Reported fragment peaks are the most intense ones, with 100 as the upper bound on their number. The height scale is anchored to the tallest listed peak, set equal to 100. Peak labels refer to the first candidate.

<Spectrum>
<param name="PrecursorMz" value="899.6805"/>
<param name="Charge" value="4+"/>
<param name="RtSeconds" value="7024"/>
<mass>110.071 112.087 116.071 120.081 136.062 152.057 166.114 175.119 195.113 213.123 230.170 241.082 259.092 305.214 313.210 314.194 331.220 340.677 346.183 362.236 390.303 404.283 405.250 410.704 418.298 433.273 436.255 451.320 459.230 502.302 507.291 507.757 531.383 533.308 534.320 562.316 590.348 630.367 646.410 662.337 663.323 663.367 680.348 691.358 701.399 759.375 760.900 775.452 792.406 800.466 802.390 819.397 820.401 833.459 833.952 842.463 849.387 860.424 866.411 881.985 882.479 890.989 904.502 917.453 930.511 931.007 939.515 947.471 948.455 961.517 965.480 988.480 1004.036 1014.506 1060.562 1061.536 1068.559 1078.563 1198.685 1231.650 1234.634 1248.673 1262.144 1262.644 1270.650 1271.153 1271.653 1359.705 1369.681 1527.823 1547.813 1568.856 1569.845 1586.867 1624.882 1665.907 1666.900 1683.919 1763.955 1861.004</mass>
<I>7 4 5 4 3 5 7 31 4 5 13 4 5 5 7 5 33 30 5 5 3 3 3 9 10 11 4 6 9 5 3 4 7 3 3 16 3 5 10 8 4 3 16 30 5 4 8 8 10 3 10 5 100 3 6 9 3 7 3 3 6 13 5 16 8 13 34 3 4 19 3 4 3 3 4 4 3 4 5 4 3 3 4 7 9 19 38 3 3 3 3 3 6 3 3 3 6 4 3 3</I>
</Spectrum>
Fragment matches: 110.071 -> H immonium | 112.087 -> R-NH3 immonium | 120.081 -> F immonium | 175.119 -> y1+ | 305.214 -> intact tag | 390.303 -> a1+ | 418.298 -> b1+ | 531.383 -> b2+ | 646.410 -> b3+ | 759.375 -> y6+ | 775.452 -> b4+ | 860.424 -> y7+ | 904.502 -> b5+ | 961.517 -> b6+ | 988.480 -> y8+ | 1369.681 -> y12-CH4SO+
Top candidate: [TMTpro]-IIDEEGVESINDMFHENAM[Oxidation]LQTENNNLR
Match confidence: 0.60
Other candidates: [TMTpro]-IIDEEGVESINDM[Oxidation]FHENAMLQTENNNLR (confidence 0.25)
Positional isomers that this scan does not fully resolve.
Measured neutral mass: 3594.693 Da
Likely also present: [TMTpro]-GAEEEPPPPLQAVLVADSFDRR/3 at m/z 899.81, with 331.220 -> y2+ | 433.273 -> b2+ | 562.316 -> b3+ | 680.348 -> y5+ | 691.358 -> b4+ | 820.401 -> b5+ | 866.411 -> y7+ | 917.453 -> b6+ | 965.480 -> y8+ | 1014.506 -> b7+ | 1078.563 -> y9+ | 1248.673 -> y11+ | 1586.867 -> y14+ | 1683.919 -> y15+

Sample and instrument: The specimen is from Homo sapiens. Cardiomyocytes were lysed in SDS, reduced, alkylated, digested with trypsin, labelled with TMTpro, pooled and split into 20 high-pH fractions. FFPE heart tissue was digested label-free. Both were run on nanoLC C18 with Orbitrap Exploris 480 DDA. Cleaved with trypsin. MS/MS on Orbitrap Exploris 480, fragmentation by HCD.